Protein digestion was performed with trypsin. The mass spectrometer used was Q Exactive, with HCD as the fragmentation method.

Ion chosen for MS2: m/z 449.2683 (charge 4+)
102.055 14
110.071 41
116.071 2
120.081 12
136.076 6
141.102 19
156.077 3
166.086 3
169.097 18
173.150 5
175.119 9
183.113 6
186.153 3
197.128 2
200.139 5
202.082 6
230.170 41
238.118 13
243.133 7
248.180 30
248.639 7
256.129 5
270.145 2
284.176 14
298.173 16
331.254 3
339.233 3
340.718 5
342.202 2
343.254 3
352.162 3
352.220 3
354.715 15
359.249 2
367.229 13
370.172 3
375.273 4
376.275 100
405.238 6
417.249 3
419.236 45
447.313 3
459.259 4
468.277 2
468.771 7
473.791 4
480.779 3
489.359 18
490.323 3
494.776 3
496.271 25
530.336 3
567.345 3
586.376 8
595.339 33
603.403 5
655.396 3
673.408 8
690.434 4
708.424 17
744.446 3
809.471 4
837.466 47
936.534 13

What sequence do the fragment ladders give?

The neutral mass of the precursor (m/z 449.2683, 4+) is 1793.044 Da.

Here is the y series, read from the C-terminus and starting from water plus a proton (19.018):
y1 376.275: +357.257 = K(+229.16)
y2 489.359: +113.084 = L/I
y3 603.403: +114.044 = N
y4 690.434: +87.031 = S
How far from the last y ion to MH+? 1103.62 = a gap, not read here

Here is the b series, read from the N-terminus and starting from a proton (1.007):
b1 367.229: +366.222 = H with the terminal +229.16
b2 496.271: +129.042 = E
b3 595.339: +99.068 = V
b4 708.424: +113.085 = L/I
b5 837.466: +129.042 = E
b6 936.534: +99.068 = V

From b 936.534, y 690.434 and the neutral mass: 168.09 = perhaps A + P (order unknown)

Together the steps give [+229.1629]-HEVLEV[168.09]SNLK[+229.1629], with each open stretch written as its mass. I and L are not distinguished.

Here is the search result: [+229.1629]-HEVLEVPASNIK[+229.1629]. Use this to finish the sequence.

PA weighs 168.090, for the gap of 168.09.
Whole peptide: calculated 1793.045 Da, measured 1793.044.

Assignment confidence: very high, 99%
Matched peaks: 376.275 is y1 +K[+229.1629], 489.359 is y2 +I, 603.403 is y3 +N, 690.434 is y4 +S, 367.229 is b1 +[+229.1629]-H, 496.271 is b2 +E, 248.639 is b2(2+), 595.339 is b3 +V, 298.173 is b3(2+), 708.424 is b4 +L, 354.715 is b4(2+), 837.466 is b5 +E, 419.236 is b5(2+), 936.534 is b6 +V, 468.771 is b6(2+), 359.249 is y1-17, 586.376 is y3-17, 673.408 is y4-17, 744.446 is y5-17, 339.233 is a1, 468.277 is a2, 567.345 is a3, 809.471 is a5, 141.102 is internal PA-28, 169.097 is internal PA, 197.128 is internal VP, 202.082 is internal SN, 238.118 is internal PAS-18, 243.133 is internal LE, 256.129 is internal PAS, 342.202 is internal EVL, 370.172 is internal PASN, 102.055 is E immonium, 110.071 is H immonium, 230.170 is tag ion